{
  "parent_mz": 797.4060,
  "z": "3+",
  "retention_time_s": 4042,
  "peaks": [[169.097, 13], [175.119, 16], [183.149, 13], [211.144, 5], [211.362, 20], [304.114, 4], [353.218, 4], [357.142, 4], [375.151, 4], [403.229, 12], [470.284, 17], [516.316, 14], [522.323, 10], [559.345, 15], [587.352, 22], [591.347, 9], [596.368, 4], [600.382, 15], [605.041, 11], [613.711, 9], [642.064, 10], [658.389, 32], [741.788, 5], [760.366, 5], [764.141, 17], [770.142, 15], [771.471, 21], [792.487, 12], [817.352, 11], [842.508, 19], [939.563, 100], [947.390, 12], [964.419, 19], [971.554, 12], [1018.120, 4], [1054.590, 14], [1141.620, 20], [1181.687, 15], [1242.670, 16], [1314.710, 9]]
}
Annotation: 939.563 y9; 658.389 y6; 587.352 y5; 771.471 y7; 1141.620 y11; 842.508 y8; 964.419 b8; 470.284 y9++; 175.119 y1; 1242.670 y12; 516.316 y4; 1054.590 y10; 169.097 int PA; 403.229 y3; 947.390 b8-NH3; 817.352 b7; 375.151 int ATSD; 304.114 int TSD; 353.218 int PALA
Match: MNQTNLDFLATSDPALAAIIDR (prob. 99%)
PTMs: none
Chemical formula: C103H168N28O35S
Calculated mass: 2389.1948 Da
Error: +0.6 ppm
Intensity explained: 63%
Backbone bonds with an ion: 13 of 21
Taxon: Synechocystis sp.

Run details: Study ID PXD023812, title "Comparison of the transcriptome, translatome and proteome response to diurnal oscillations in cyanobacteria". organism=Synechocystis sp. PCC 6803 substr. GT-I. Conditions of this sample: strain: PCC 6803 substrain GT-I; material: cells; medium: BG-11; setting: turbidostat photobioreactor, artificial day-night light regime, 7% CO2. Protein digestion was performed with trypsin. Instrument: Q Exactive HF, HCD.